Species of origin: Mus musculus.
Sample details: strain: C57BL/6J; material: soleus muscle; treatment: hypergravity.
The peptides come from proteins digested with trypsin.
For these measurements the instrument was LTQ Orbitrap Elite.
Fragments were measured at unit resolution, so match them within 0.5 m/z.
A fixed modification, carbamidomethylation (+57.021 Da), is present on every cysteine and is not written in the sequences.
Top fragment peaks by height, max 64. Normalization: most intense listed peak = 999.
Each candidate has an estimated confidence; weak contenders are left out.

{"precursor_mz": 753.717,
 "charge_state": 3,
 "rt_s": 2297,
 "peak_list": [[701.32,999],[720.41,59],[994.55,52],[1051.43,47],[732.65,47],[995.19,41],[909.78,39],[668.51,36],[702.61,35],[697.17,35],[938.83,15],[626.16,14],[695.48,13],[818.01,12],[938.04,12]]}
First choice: TGP(ox)P(ox)GPSGIAGPP(ox)GPP(ox)GAAGKEGIR [30%] or anything else [70%]
Assignments: y14++ at 668.51, y15++ at 697.17, b16++ or y23+++ at 701.32, y16++ at 732.65, y20++ at 909.78, y22++ at 994.55